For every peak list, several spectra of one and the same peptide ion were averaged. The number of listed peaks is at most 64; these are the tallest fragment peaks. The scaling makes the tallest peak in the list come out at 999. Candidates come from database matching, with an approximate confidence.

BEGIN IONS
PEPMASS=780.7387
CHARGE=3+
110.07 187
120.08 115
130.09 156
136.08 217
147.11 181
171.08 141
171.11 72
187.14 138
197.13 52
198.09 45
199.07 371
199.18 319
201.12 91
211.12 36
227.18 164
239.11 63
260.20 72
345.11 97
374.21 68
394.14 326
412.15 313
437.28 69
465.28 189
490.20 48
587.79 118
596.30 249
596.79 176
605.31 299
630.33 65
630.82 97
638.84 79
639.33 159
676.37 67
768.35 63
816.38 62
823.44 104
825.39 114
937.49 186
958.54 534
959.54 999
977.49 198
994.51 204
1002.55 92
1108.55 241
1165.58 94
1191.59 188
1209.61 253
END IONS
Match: IITHPNFNGNTLDNDIM[+57.0215]LIK
ID confidence: 75%
Other candidates: IITHPNFNGNTLDND[+57.0215]IMLIK (10%); IITHPNFNGNTLD[+57.0215]NDIMLIK (10%)
The peaks do not settle the modification site.
Fragment assignments (top candidate): y1+ (147.11) | y2+ (260.20) | y3++ (187.14) | b2+ (227.18) | b4+ (465.28) | b6+ (676.37) | b7+ (823.44) | b8+ (937.49) | b9+ (994.51) | b10+ (1108.55) | b11+ (1209.61) | b11++ (605.31) | y1-NH3+ (130.09) | b9-NH3+ (977.49) | b11-H2O+ (1191.59) | b11-H2O++ (596.30) | b11-NH3++ (596.79) | b15-NH3++ (825.39) | a2+ (199.18) | a4+ (437.28) | int TH-CO (211.12) | int TH (239.11) | int DND (345.11) | immonium H (110.07) | immonium F (120.08)

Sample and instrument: Derived from Escherichia coli. For these spectra the fragmentation method was HCD.